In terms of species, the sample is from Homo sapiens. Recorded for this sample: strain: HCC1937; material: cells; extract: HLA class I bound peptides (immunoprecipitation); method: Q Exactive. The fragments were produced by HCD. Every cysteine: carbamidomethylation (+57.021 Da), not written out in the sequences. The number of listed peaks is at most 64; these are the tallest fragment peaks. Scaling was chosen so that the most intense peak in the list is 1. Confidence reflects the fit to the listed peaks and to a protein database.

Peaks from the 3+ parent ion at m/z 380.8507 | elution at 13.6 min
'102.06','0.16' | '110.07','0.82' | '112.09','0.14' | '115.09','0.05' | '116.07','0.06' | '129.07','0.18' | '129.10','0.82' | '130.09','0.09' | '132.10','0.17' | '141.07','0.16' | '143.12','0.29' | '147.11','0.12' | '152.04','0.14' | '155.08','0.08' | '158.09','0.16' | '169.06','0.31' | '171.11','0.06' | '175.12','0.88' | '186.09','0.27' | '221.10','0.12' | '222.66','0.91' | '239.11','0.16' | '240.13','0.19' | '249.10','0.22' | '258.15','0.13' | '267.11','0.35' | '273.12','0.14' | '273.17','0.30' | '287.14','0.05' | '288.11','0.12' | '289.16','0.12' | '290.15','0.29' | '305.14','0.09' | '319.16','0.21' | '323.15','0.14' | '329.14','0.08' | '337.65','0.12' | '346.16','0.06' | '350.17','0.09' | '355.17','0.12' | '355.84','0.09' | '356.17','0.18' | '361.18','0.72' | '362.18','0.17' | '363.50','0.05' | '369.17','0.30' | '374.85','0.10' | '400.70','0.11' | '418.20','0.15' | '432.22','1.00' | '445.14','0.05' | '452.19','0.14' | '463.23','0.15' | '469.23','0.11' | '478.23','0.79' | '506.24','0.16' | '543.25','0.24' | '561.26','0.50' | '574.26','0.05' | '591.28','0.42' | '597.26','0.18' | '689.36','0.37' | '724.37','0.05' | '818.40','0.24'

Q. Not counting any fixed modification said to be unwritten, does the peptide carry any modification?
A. No reportable modification.

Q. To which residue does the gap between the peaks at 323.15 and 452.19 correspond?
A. A difference of 129.04 is observed; it matches glutamate (E), residue mass 129.04.

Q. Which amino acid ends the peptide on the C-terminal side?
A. Arginine, symbol R.

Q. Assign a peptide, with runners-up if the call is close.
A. GQHEKEAADR (0.99)

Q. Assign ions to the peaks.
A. 102.06 = immonium E | 110.07 = immonium H | 112.09 = immonium R-NH3 | 158.09 = a(2) | 169.06 = b(2)-NH3 | 175.12 = y(1) | 186.09 = b(2) | 239.11 = internal HE-CO | 240.13 = internal EK-H2O | 249.10 = internal HE-H2O | 258.15 = internal EK | 267.11 = internal HE | 273.12 = y(2)-NH3 | 290.15 = y(2) | 305.14 = b(3)-H2O | 319.16 = y(8)+++ | 323.15 = b(3) | 346.16 = b(6)-H2O++ | 355.17 = b(6)++ | 361.18 = y(3) | 374.85 = parent-H2O+++ | 400.70 = y(7)-H2O++ | 432.22 = y(4) | 452.19 = b(4) | 469.23 = y(8)-H2O++ | 478.23 = y(8)++ | 543.25 = y(5)-H2O | 561.26 = y(5) | 689.36 = y(6) | 818.40 = y(7)